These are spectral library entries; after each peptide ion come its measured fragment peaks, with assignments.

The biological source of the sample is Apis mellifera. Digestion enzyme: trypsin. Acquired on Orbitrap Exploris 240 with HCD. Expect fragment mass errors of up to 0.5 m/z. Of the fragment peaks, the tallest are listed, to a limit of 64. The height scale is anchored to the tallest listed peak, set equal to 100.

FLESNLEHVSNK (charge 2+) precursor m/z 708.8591
120.15 100
121.13 13
129.24 41 y1-H2O
130.13 26
136.17 83
147.17 39 y1
149.20 34
183.16 15
187.21 23
199.19 20
200.21 64
201.14 14
202.16 15
203.18 14
207.15 85
213.18 14
215.20 23
217.17 16
226.18 21
227.21 17
228.20 26
230.22 17
233.24 100 a2
234.30 15
235.20 78
242.22 14
243.19 28 b2-H2O or y2-H2O
244.17 73
245.24 29
258.21 15
259.17 16
260.20 37
261.23 60 y2 or b2
262.08 20
277.20 19
278.18 51
292.18 21
293.16 15
294.21 39
299.29 16
302.19 16
348.18 26 y3
349.18 73
350.20 24
357.26 26 y6 2+
358.20 16
369.16 14
406.23 16
407.25 22
434.31 15
543.26 15
581.32 21
584.40 22 y5
713.48 20 y6
820.45 27
884.44 19
887.50 14
891.46 31
892.47 19
955.47 22
1027.64 18 y9
1028.59 15
1156.61 20 y10 or b10
1157.65 18
P(correct): 0.99

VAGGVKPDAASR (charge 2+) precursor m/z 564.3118
110.15 6
120.17 8
129.21 62
130.21 7
136.18 13
143.21 22 a2
147.15 3
158.21 3 y1-NH3
171.20 15 b2
173.21 3
175.22 13 y1
183.21 4
186.15 8
201.27 3
214.19 5
219.17 7
223.20 30
224.18 6
225.18 6
227.14 3
228.20 9 b3
251.15 4
257.23 20 a4
258.22 3
262.20 4 y2
284.29 4
285.17 31 b4
286.16 5
313.23 4
339.21 3
355.21 4
356.27 16 a5
357.34 4
372.80 10 y7 2+
373.31 3
384.25 7 b5
404.32 33 y4
405.26 6 y4 iso1
420.27 9
450.92 4 y9 2+
479.30 13 y10 2+
479.92 6
500.35 5
502.34 3 y5-NH3
514.87 23 y11 2+
515.35 11
519.29 6 y5
547.34 3
599.37 4 y6-NH3
616.39 100 y6
617.34 24 y6 iso1
704.44 6
705.44 3
724.49 4 b8
744.52 35 y7
745.51 11 y7 iso1
843.51 6 y8
876.49 14
877.54 7
878.47 3
900.52 4 y9
957.58 24 y10
958.60 12 y10 iso1
1028.60 6 y11
P(correct): 0.99

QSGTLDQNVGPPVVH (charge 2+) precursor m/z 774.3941
129.21 34
131.09 18
136.15 31
147.20 27
156.13 100 y1
157.17 16
159.14 23
169.20 18
171.12 19
173.18 19
183.16 18
185.22 23
186.19 17
187.22 30
188.17 17
197.25 22
199.19 26 b2-NH3
200.21 21
201.20 23
213.16 22
215.27 23
216.19 33 b2
226.19 17
227.21 25
228.20 25
237.18 24 y2-H2O
243.12 22
244.21 24
252.14 19
255.21 59 y2
266.24 17
273.21 18 b3
294.28 26
301.22 29
311.25 17
312.18 19
323.25 27
329.17 28
339.21 48
341.18 16
342.15 18
351.19 30
355.20 17
356.23 25 b4-H2O
357.18 56 b4-NH3
358.23 24
374.23 24 b4
393.30 36
401.26 21
422.31 20
424.25 26
450.35 51
451.33 33
452.31 27
470.23 16 b5-NH3
515.32 16
548.42 92 y5
549.31 22 y5 iso1
584.33 21 b6-H2O
605.46 64 y6
704.53 25 y7
756.39 21
818.46 16 y8
1061.70 16 y10
P(correct): 0.99

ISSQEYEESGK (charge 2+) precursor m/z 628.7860
129.23 76 y1-H2O
130.14 25
136.16 26 imm. Y
138.11 14
147.11 36 y1
157.15 28
173.13 59 a2
175.18 36
181.09 15
183.18 30 b2-H2O
186.21 17 y2-H2O
187.18 25 y2-NH3
201.16 100 b2
202.18 16
203.09 13
204.22 29 y2
216.14 29
217.18 13
229.19 22
234.23 33
240.18 16
241.13 17
244.18 12
247.24 13
257.19 27
258.15 16
270.18 13 b3-H2O
282.22 13
283.17 18
284.15 14
285.22 16
291.31 52 y3
293.19 17
295.24 13
327.26 16
345.18 20
396.31 17
402.24 14 y4-H2O
404.33 42
414.25 18
420.27 39 y4
422.23 20
430.29 26
432.14 14
514.83 15
549.27 32 y5
611.44 20
616.30 78
617.40 32
620.43 14
712.36 59 y6
713.23 13 y6 iso1
744.43 39
823.38 13 y7-H2O
841.45 60 y7
842.41 28 y7 iso1
952.53 20
957.61 20
1028.66 23
1029.63 16
1056.51 36 y9
1057.54 25 y9 iso1
1143.58 66 y10
1144.53 37 y10 iso1
P(correct): 0.99

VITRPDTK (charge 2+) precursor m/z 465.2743
101.17 16
102.17 18
110.22 42
112.22 10
120.22 18
126.24 12
129.20 94 y1-H2O
130.20 46
136.16 66
143.20 13
147.20 60 y1
155.23 13
157.24 18
159.20 13
166.14 10
169.23 11
171.24 10
173.26 16
175.20 28
183.25 15
185.21 96 a2
186.20 17
187.24 16
199.18 12
201.21 15
204.19 10
212.19 11
213.19 31 b2
215.18 12
216.24 14
223.23 11
226.23 11
230.19 27 y2-H2O
231.17 12
241.21 27
248.28 83 y2
249.27 19
251.16 10
258.18 18
279.23 11
294.19 11
301.25 12
371.20 14
385.33 12
401.21 11
442.38 15
460.30 12 y4
470.33 37 b4
471.33 10 b4 iso1
472.38 10
531.39 15
583.41 17
589.40 17
610.48 23
682.46 100 b6
683.47 44 b6 iso1
699.44 12 y6-H2O
700.43 13 y6-NH3
702.45 10
715.45 12
717.48 80 y6
718.45 32 y6 iso1
830.57 32 y7
831.56 22
P(correct): 0.98

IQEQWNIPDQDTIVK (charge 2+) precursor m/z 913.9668
147.16 22 y1
159.19 23 imm. W
200.19 13
213.20 17
225.21 30 b2-NH3
228.23 16 y2-H2O
230.17 14
240.17 22
241.18 21
242.20 100 b2
243.18 16
244.19 13
246.26 31 y2
258.19 58
284.16 13
301.19 37
315.22 14
341.24 35 y3-H2O
342.22 12
359.32 18 y3
368.26 14
369.22 28
371.24 39 b3
386.25 27
388.30 17
411.21 14
412.22 20
414.28 16
429.29 22
444.24 12
456.21 62
457.25 15
458.20 14
460.42 39 y4
499.33 15 b4
539.29 58
540.28 23
541.30 16
555.29 15
557.30 51
558.27 20
575.36 19 y5
642.39 17
652.39 42
653.30 29
654.27 15
670.39 39
671.37 20
686.47 12 y6-NH3
703.41 26 y6
704.48 12 y6 iso1
769.45 21
782.43 18 b6-NH3
783.35 14
897.55 14 y8-H2O
898.49 13
916.56 94
917.51 20
1028.69 21 y9
1029.66 12 y9 iso1
1142.74 19 y10
1143.75 17 y10 iso1
1328.78 12 y11
1329.80 15
P(correct): 0.99